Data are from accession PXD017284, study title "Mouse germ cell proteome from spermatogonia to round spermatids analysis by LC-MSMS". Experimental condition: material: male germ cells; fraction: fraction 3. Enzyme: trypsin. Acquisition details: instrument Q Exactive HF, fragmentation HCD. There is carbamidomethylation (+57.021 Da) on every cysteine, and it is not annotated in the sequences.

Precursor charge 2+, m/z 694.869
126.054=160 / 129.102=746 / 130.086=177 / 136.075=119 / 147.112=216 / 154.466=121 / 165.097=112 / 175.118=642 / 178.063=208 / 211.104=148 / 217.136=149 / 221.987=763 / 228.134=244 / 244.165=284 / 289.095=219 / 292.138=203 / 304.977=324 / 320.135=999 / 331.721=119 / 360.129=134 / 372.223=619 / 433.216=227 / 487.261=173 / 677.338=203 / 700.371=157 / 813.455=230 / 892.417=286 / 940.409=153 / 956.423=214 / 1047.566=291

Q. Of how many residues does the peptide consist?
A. Residues: 12.

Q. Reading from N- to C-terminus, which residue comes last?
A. R, that is, arginine.

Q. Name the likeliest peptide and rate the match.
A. VQNPHLNVPSQR - 0.99

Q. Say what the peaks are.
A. 175.118 y1, 211.104 b2-NH3, 228.134 b2, 487.261 y4, 700.371 y6, 813.455 y7, 1047.566 y9